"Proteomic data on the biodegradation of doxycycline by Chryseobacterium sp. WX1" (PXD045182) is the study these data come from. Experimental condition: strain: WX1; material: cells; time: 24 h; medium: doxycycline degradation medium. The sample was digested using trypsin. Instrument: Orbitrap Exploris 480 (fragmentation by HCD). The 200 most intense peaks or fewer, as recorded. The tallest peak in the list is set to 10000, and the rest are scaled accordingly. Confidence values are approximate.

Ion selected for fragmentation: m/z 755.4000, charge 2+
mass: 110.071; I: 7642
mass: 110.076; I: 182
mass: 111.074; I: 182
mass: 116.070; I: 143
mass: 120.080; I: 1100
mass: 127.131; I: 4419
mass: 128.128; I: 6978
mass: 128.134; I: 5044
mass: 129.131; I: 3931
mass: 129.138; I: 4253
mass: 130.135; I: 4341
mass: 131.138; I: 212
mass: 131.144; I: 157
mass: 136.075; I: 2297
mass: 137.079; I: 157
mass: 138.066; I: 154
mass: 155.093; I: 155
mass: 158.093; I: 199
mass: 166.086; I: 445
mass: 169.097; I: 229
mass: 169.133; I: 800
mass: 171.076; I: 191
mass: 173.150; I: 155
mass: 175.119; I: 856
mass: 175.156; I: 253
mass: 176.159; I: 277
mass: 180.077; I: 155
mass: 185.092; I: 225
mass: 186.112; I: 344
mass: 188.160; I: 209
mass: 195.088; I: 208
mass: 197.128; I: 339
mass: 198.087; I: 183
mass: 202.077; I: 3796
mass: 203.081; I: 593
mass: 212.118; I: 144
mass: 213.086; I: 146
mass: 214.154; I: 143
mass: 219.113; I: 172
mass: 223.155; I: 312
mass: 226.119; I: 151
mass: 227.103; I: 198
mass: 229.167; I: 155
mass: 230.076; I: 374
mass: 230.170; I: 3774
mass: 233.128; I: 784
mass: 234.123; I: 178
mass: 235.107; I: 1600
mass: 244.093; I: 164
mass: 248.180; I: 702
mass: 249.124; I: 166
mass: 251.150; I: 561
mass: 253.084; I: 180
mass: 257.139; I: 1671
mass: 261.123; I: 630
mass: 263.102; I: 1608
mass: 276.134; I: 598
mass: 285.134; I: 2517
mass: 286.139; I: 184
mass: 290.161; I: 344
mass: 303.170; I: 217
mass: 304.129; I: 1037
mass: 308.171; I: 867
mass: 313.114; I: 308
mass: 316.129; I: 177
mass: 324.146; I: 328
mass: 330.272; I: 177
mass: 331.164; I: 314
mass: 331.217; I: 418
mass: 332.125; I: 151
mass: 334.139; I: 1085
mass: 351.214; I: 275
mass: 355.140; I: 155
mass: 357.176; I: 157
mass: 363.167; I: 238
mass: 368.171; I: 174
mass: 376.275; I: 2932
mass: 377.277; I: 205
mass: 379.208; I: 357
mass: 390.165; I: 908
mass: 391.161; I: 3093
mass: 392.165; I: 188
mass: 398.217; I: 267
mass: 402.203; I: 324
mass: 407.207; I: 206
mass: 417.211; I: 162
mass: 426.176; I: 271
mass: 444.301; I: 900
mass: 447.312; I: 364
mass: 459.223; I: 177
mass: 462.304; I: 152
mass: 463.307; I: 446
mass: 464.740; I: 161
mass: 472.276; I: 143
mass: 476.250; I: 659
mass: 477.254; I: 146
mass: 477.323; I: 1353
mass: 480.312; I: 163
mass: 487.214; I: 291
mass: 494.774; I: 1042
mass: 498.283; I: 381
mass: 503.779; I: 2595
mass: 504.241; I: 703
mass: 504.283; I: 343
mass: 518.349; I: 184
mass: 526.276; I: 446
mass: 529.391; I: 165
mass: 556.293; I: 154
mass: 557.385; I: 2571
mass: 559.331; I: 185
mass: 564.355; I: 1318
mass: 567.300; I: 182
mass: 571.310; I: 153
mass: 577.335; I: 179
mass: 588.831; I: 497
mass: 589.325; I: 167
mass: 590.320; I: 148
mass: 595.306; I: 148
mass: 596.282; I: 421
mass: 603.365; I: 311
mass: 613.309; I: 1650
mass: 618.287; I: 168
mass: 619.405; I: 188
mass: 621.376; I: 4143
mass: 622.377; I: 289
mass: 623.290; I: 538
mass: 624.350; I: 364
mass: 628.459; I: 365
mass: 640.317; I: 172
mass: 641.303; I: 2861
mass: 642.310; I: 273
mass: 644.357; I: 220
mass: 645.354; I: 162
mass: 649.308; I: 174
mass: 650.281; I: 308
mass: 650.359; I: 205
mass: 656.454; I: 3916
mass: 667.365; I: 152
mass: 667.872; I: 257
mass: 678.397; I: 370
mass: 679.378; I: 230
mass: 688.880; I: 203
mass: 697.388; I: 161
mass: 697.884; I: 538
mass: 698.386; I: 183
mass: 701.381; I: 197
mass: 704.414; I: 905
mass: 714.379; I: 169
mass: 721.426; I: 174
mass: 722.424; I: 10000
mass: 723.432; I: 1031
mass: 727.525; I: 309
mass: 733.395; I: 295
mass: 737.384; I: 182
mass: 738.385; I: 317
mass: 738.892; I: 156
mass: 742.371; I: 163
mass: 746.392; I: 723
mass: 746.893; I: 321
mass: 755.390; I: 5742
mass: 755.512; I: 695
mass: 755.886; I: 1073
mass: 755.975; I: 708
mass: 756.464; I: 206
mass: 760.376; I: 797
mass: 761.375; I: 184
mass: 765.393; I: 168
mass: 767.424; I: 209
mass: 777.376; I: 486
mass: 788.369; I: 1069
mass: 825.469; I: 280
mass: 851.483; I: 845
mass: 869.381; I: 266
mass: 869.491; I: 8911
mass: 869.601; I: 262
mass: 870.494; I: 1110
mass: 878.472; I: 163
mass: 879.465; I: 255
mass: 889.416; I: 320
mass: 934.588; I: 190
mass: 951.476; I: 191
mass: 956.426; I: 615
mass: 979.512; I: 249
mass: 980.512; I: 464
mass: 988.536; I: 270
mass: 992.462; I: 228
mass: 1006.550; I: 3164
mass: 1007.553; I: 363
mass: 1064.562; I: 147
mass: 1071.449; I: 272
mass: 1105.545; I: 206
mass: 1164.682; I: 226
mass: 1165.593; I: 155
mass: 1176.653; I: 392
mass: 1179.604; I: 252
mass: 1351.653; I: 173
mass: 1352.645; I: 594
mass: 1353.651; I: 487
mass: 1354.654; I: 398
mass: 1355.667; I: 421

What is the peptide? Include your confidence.
DFAGLHFTGSTK[+229.1629]
Confidence: confident

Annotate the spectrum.
722.42,y5
869.49,y6
110.07,H immonium
128.13,tag reporter
128.13,tag reporter
127.13,tag reporter
130.14,tag reporter
129.14,tag reporter
621.38,y4
129.13,tag reporter
230.17,cleaved tag
1006.55,y7
391.16,b4
376.28,y1
641.30,b6
503.78,y7 2+
285.13,internal-HF
257.14,internal-HF-CO
613.31,a6
263.10,b2
235.11,a2
477.32,y2
564.36,y3
870.49,y6 isotope
120.08,F immonium
334.14,b3
788.37,b7
494.77,y7-H2O 2+
723.43,y5 isotope
704.41,y5-H2O
308.17,internal-GLH
851.48,y6-H2O
760.38,a7
746.39,precursor-H2O 2+
504.24,b5
476.25,a5
276.13,internal-FAG
251.15,internal-LH
623.29,b6-H2O
697.88,y11 2+
588.83,y9 2+
1176.65,y9
624.35,y10 2+
1007.55,y7 isotope
379.21,internal-AGLH
504.28,y7 2+ isotope
746.89,precursor-H2O 2+ isotope
889.42,b8
223.16,internal-LH-CO
603.37,y4-H2O
622.38,y4 isotope
642.31,b6 isotope
988.54,y7-H2O
398.22,internal-LHF
363.17,a4
131.14,tag reporter
377.28,y1 isotope
688.88,y11-H2O 2+
392.17,b4 isotope
761.38,a7 isotope
286.14,internal-HF isotope
698.39,y11 2+ isotope
111.07,H immonium isotope
316.13,b3-H2O
219.11,internal-FA
249.12,internal-FT
131.14,tag reporter
477.25,a5 isotope

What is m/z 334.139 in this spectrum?
m/z 334.139 is assigned as b3, that is, the first 3 residues (DFA), charge 1+.